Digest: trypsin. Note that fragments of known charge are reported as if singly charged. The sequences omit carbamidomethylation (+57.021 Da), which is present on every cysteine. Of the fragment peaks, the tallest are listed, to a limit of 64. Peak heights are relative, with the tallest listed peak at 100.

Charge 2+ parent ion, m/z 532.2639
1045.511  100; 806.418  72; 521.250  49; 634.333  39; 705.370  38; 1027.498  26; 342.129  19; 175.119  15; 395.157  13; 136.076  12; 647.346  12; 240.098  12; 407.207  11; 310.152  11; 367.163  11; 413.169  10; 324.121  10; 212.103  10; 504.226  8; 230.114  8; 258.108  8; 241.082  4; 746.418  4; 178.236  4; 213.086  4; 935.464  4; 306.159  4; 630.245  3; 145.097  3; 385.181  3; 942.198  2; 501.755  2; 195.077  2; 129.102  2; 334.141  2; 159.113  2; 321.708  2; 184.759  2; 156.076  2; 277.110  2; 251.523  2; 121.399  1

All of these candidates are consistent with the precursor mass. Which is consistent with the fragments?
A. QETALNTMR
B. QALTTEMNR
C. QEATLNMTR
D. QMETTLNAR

(A)
Matching b and y ions: 9 for A, 2 for B, 7 for C and 2 for D.

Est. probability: 99%
Interpreted peaks:
175.119: y1
230.114: a2
240.098: b2-H2O
241.082: b2-NH3
258.108: b2
306.159: y2
342.129: b3-NH3
407.207: y3
413.169: b4-NH3
504.226: y4-NH3
521.250: y4
634.333: y5
705.370: y6
806.418: y7
935.464: y8